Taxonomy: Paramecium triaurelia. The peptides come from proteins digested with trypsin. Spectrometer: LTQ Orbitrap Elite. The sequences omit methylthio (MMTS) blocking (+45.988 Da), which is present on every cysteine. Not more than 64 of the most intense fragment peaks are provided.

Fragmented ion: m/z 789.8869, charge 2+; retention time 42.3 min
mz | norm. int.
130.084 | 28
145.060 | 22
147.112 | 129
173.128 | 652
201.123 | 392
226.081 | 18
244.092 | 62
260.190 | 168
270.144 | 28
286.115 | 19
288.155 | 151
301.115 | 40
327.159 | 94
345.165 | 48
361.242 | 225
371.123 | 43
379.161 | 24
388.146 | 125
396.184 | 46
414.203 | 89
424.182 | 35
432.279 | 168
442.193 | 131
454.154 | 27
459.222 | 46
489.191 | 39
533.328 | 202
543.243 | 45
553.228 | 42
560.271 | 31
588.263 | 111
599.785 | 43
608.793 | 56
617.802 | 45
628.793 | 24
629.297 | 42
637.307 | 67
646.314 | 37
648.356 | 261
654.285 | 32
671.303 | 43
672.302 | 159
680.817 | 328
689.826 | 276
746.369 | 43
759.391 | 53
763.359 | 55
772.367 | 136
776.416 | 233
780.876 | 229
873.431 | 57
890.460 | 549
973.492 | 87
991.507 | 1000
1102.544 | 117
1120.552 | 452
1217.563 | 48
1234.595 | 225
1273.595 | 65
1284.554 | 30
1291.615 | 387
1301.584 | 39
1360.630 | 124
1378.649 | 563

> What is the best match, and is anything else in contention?
SLSGNETNQDTATLK 99%

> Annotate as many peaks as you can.
991.507 is y9 | 173.128 is a2 | 1378.649 is y13 | 890.460 is y8 | 1120.552 is y10 | 201.123 is b2 | 1291.615 is y12 | 680.817 is y13-H2O²⁺ | 689.826 is y13²⁺ | 648.356 is y6 | 776.416 is y7 | 780.876 is parent-H2O²⁺ | 361.242 is y3 | 1234.595 is y11 | 533.328 is y5 | 432.279 is y4 | 288.155 is b3 | 442.193 is b5-NH3 | 147.112 is y1 | 388.146 is internal-SGNE | 1360.630 is y13-H2O | 1102.544 is y10-H2O | 588.263 is b6 | 973.492 is y9-H2O | 637.307 is y12-H2O²⁺ | 1273.595 is y12-H2O | 244.092 is internal-NE | 873.431 is y8-NH3 | 608.793 is y11-H2O²⁺ | 759.391 is y7-NH3 | 1217.563 is y11-NH3 | 459.222 is b5 | 617.802 is y11²⁺ | 671.303 is b7-H2O | 746.369 is y14²⁺ | 301.115 is internal-GNE | 646.314 is y12²⁺ | 560.271 is a6 | 270.144 is b3-H2O | 145.060 is internal-SG | 226.081 is internal-NE-H2O

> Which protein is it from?
Uncharacterized protein (POCTA_138.1.T0710179, A0A8S1VPL6, Paramecium octaurelia), residues 79 to 93; number of other genes with the same peptide: 3.